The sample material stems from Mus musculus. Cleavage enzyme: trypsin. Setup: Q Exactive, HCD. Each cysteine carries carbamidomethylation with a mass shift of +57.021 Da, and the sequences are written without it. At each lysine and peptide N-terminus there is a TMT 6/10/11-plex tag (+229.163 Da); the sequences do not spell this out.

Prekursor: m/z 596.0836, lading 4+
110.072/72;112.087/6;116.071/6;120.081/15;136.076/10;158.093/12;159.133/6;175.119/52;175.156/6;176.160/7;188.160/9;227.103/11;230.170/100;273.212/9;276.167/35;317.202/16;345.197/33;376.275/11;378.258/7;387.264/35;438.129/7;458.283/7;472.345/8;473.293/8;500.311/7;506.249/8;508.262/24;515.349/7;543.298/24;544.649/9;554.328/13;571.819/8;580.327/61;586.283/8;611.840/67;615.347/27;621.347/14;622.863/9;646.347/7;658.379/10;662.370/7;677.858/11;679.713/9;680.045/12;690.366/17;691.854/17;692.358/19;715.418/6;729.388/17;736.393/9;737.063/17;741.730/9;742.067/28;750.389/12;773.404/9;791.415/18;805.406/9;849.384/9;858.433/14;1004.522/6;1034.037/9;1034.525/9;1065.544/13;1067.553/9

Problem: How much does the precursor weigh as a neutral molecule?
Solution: Result 2380.305 Da; calc: (m/z − 1.00728) × 4.

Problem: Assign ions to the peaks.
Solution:
| m/z | ion |
|---|---|
| 112.087 | imm(R-NH3) |
| 136.076 | imm(Y) |
| 158.093 | y1-NH3 |
| 175.119 | y1 |
| 230.170 | tag ion |
| 317.202 | a1 |
| 345.197 | b1 |
| 387.264 | y4^2+ |
| 500.311 | y6^2+ |
| 508.262 | b2 |
| 515.349 | y2-NH3 |
| 544.649 | y9^3+ |
| 554.328 | b5^2+ |
| 571.819 | y7-NH3^2+ |
| 580.327 | y7^2+ |
| 611.840 | b6^2+ |
| 621.347 | b3 |
| 679.713 | y12^3+ |
| 680.045 | y12^3+ iso1 |
| 691.854 | b7^2+ |
| 692.358 | b7^2+ iso1 |
| 715.418 | internal LEKD |
| 750.389 | b4 |

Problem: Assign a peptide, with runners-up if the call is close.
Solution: DYLEKDCPEQLKR
Assignment confidence: firm, 99%
Lower-ranked matches: -
Likely co-fragmented peptide: SPEFTHENPLETR/3 at m/z 595.97, with y2 276.167, b3 543.298, y5 615.347, b4 690.366, y6 729.388, b5 791.415, y7 858.433